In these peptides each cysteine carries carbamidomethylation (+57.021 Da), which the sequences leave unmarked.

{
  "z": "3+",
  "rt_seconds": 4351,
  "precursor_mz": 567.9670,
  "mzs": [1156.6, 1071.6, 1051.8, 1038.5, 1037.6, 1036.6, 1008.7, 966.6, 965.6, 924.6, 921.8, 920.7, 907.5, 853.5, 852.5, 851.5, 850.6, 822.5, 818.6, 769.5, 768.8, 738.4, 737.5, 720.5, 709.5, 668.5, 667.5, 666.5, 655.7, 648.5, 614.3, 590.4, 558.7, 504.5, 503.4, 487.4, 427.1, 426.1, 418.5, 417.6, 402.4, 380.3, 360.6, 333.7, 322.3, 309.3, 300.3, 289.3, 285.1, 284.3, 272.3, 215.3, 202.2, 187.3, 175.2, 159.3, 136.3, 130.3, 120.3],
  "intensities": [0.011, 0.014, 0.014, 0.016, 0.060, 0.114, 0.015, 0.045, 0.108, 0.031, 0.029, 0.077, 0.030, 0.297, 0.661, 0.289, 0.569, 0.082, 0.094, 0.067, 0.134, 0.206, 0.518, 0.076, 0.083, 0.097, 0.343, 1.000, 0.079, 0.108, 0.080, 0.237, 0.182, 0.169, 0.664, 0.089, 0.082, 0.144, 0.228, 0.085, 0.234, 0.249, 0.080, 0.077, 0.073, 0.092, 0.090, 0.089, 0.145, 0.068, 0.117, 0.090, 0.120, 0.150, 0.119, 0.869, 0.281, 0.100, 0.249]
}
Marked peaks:
  175.2 y1
  289.3 y2
  402.4 y3
  503.4 y4
  666.5 y5
  333.7 y5²⁺
  852.5 y6
  965.6 y7
  309.3 b3
  380.3 b4
  590.4 b6
  737.5 b7
  850.6 b8
  426.1 b8²⁺
  1036.6 b9
  272.3 y2-NH3
  648.5 y5-H2O
  720.5 b7-NH3
  120.3 immonium F
  136.3 immonium Y
  159.3 immonium W
  504.5 y4+i
  667.5 y5+i
  738.4 b7+i
  851.5 b8+i
  853.5 y6+i
  966.6 y7+i
  1037.6 b9+i
Potential peptides: {"NGHAPLFLWYTLNR": 0.99}
Calculated mass: 1700.8787 Da
Precursor error: +0.3 ppm
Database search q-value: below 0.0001
Protein: Serine decarboxylase (SDC, Q9MA74)
Species: Arabidopsis thaliana
Observed mass: 1700.879 Da
Stretches of unproven order: N1-H3, P5-L6

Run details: Organism of origin: Arabidopsis thaliana. Recorded for this sample: material: seedlings; time: 10 days old. The proteins had been digested by trypsin. These spectra were measured on Orbitrap Fusion. Fragment masses are of low resolution, good to about 0.5 m/z.